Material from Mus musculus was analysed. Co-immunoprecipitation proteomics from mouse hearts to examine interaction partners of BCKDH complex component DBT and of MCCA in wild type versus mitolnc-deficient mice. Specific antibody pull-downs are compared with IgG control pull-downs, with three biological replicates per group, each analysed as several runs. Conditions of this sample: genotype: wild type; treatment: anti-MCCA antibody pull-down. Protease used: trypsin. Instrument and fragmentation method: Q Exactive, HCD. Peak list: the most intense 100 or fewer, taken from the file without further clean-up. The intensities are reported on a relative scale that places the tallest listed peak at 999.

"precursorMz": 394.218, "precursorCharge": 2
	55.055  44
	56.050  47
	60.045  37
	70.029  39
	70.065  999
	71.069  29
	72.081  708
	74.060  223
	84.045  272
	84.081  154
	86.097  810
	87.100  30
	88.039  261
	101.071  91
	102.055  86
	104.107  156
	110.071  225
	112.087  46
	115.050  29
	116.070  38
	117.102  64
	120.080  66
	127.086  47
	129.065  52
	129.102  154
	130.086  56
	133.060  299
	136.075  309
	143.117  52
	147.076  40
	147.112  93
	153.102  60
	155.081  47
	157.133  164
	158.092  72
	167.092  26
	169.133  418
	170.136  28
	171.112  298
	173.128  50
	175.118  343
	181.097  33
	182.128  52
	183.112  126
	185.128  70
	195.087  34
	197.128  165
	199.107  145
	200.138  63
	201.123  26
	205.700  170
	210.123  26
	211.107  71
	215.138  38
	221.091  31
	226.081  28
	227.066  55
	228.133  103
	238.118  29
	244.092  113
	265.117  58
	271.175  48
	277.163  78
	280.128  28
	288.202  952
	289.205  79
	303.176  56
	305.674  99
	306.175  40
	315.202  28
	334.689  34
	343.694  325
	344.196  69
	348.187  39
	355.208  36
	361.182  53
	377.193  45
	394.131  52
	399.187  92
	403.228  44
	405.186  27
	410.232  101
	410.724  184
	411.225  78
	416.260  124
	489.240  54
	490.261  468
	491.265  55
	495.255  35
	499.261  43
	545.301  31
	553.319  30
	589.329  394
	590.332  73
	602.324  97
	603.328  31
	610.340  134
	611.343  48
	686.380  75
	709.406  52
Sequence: TPVSDLR
Assignment confidence: very high
Modified residues: none
Calculated monoisotopic mass: 786.4236 Da
Matched intensity: 57%
Cleavages seen: 6 of 6
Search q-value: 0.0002
Source protein: Titin (Ttn, A2ASS6)
Location: 22413-22419
Species: Mus musculus
Order taken from the database: none
Identified fragments: 60.045 is immonium S, 70.065 is immonium P, 71.069 is immonium P iso1, 72.081 is immonium V, 74.060 is a1, 86.097 is immonium L/I, 87.100 is immonium L/I iso1, 88.039 is immonium D, 112.087 is immonium R-NH3, 158.092 is y1-NH3, 169.133 is internal PV-CO, 170.136 is internal PV-CO iso1, 171.112 is a2, 175.118 is y1, 181.097 is b2-H2O, 197.128 is internal PV, 199.107 is b2, 271.175 is y2-NH3, 288.202 is y2, 289.205 is y2 iso1, 334.689 is y6-H2O 2+, 343.694 is y6 2+, 344.196 is y6 2+ iso1, 399.187 is internal PVSD, 403.228 is y3, 490.261 is y4, 491.265 is y4 iso1, 589.329 is y5, 590.332 is y5 iso1, 686.380 is y6